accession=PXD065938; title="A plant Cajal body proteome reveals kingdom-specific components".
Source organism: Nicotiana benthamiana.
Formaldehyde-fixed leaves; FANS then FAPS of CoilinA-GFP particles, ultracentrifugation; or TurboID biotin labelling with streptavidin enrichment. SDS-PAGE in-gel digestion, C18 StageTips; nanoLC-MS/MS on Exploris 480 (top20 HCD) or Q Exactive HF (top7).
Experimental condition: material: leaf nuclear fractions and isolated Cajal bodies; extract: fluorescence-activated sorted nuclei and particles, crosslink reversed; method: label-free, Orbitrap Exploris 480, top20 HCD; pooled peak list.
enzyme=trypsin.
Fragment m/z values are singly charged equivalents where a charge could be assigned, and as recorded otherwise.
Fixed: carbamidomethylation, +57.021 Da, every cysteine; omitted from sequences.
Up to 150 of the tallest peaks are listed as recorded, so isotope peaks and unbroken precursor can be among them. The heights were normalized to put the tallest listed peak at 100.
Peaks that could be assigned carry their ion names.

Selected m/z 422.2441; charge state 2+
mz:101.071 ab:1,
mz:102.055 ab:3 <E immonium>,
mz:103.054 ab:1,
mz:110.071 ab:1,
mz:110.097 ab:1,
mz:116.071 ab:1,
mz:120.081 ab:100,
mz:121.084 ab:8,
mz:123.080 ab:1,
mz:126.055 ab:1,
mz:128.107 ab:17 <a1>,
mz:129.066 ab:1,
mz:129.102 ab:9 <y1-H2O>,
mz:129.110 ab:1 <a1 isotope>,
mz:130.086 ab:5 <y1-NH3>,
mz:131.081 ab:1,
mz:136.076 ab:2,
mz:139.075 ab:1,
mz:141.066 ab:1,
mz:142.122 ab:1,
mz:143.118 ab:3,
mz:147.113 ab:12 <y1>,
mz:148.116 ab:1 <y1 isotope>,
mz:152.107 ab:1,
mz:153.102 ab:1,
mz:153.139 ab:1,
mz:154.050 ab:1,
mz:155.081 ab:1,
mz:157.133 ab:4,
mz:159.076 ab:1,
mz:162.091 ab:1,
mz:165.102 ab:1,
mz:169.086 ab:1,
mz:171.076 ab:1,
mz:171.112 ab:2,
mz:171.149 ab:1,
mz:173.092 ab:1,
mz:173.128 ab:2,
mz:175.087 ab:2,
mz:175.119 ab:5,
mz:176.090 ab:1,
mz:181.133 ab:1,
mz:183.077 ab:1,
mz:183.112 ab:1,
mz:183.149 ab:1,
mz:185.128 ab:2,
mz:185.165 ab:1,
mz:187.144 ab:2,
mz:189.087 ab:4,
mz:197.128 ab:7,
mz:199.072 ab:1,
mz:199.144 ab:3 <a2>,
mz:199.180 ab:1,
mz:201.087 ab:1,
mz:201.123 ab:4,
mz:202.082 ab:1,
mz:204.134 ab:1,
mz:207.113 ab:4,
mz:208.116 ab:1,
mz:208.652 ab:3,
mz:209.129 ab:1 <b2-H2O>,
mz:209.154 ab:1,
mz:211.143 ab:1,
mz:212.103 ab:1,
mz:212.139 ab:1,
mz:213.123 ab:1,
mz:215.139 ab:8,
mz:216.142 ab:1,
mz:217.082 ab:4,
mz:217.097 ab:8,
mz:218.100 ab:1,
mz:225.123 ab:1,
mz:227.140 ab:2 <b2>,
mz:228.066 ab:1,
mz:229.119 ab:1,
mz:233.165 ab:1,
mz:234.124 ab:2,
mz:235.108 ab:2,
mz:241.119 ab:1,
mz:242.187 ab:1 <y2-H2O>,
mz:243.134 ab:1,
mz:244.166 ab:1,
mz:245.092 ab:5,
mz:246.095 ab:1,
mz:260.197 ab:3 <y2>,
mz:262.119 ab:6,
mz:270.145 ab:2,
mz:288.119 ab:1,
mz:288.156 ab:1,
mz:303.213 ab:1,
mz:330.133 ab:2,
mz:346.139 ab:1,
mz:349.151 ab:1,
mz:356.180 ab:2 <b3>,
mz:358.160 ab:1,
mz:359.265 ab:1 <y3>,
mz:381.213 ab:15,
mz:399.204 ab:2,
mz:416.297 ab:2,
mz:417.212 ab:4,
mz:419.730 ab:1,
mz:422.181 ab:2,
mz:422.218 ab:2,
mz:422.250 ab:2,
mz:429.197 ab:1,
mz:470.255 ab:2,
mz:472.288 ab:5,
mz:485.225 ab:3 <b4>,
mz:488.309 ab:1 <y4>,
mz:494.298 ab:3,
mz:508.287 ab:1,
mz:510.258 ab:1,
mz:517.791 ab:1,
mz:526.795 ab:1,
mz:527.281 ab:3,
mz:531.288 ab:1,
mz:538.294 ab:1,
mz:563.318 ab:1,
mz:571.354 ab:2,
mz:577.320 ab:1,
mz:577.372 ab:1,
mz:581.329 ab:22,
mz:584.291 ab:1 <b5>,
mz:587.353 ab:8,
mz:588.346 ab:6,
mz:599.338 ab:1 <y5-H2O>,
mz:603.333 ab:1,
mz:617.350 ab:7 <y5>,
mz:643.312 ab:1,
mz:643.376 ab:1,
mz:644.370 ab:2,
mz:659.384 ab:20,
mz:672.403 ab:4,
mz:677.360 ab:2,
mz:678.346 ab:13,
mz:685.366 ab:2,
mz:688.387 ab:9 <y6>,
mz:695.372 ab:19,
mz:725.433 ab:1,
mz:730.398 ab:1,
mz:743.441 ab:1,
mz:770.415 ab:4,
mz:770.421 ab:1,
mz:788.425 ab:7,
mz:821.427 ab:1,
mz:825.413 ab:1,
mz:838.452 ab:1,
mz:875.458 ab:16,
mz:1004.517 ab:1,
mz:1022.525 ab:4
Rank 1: (+42.01)-LAEEVLK - possible